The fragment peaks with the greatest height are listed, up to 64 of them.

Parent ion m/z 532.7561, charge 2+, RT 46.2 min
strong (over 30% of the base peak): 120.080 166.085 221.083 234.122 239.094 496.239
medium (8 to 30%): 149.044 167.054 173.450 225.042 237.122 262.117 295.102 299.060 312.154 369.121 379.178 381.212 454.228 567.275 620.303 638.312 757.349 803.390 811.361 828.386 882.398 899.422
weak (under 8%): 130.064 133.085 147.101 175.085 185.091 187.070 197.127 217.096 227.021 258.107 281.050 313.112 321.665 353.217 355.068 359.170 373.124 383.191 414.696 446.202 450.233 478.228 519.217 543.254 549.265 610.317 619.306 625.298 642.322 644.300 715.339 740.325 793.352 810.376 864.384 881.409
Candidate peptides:
1. NFPSPVDAAF, probability 99%
PTMs: none; Calculated monoisotopic mass: 1063.4975 Da; Error: +0.2 ppm; Bonds covered: 8 of 9; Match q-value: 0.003; Protein match: Hemopexin (HPX, P02790); Organism: Homo sapiens; Neutral mass: 1063.498 Da
Marked peaks: 120.080: Imm-F, 166.085: y1+, 185.091: internal-PS, 187.070: internal-DA, 197.127: internal-PV, 234.122: a2+, 237.122: y2+, 258.107: internal-DAA, 262.117: b2+, 312.154: internal-PVD, 359.170: b3+, 381.212: internal-PSPV, 383.191: internal-PVDA, 446.202: b4+, 454.228: internal-PVDAA, 496.239: internal-PSPVD, 543.254: b5+, 567.275: internal-PSPVDA, 619.306: y6+, 625.298: b6-NH3+, 642.322: b6+, 740.325: b7-NH3+, 757.349: b7+, 803.390: y8+, 810.376: b8-H2O+, 811.361: b8-NH3+, 828.386: b8+, 881.409: b9-H2O+, 882.398: b9-NH3+, 899.422: b9+

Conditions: Proteolysis: trypsin. Dissociation method: HCD.